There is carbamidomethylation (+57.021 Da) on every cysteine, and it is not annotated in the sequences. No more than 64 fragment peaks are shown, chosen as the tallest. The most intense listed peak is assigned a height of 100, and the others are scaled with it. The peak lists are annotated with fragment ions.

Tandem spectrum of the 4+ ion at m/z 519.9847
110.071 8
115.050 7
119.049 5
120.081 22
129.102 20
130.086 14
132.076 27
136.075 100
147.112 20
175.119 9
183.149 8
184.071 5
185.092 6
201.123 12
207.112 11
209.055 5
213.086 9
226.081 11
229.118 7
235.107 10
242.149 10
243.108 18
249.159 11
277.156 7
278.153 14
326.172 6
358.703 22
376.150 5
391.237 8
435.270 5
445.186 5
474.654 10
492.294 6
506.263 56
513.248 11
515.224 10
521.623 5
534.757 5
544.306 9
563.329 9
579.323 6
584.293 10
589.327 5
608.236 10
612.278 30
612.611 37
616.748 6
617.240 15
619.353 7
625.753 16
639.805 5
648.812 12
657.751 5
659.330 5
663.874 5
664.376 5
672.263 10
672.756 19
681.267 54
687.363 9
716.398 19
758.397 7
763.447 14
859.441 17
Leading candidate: not identified

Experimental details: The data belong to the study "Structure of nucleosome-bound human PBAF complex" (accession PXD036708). Organism of origin: Homo sapiens. Recorded for this sample: strain: Expi293F; material: purified recombinant PBAF complex bound to acetylated nucleosome; treatment: DSS cross-linking with ADP-BeF3. The peptides result from digestion with trypsin. MS2 spectra: HCD, acquired on Q Exactive.